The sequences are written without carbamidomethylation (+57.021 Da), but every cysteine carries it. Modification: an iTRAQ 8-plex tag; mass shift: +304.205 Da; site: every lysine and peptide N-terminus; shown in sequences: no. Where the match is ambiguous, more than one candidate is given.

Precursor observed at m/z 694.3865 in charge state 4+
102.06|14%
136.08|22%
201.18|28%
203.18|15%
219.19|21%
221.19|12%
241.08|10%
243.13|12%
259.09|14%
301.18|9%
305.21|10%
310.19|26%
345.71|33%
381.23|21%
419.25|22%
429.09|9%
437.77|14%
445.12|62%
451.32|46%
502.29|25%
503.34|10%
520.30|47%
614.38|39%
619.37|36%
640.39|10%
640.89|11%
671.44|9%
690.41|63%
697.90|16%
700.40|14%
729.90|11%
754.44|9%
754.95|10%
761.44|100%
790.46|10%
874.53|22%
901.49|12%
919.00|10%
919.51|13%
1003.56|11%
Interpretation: NTVAAIEEALDVDRM[+15.9949]VLYK 99%
Mods: oxidation on M15
Calculated mass: 2773.5145 Da
Matched intensity: 60%
Bonds covered: 11 of 18
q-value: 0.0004
Protein match: ArfGAP with SH3 domain, ankyrin repeat and PH domain 2 (Asap2, A0A8I6GLF1)
Residues: 35-53
Matched peaks: {"y1": 451.32, "y2": 614.38, "y9 2+": 729.90, "b1": 419.25, "b2": 520.30, "b3": 619.37, "b4": 690.41, "b5": 761.44, "b6": 874.53, "b7": 1003.56, "b14 2+": 901.49, "y9-CH4SO 2+": 697.90, "b2-H2O": 502.29, "int. EE-H2O": 241.08, "int. IE": 243.13, "int. EE": 259.09, "E immonium": 102.06, "Y immonium": 136.08, "intact tag": 305.21}

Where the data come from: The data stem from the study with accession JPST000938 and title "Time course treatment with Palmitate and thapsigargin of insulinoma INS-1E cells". Sample: Rattus rattus. Recorded for this sample: material: INS-1E insulinoma cells; strain: INS-1E. Digestion: trypsin. How were the spectra acquired? On LTQ Orbitrap Velos, using HCD.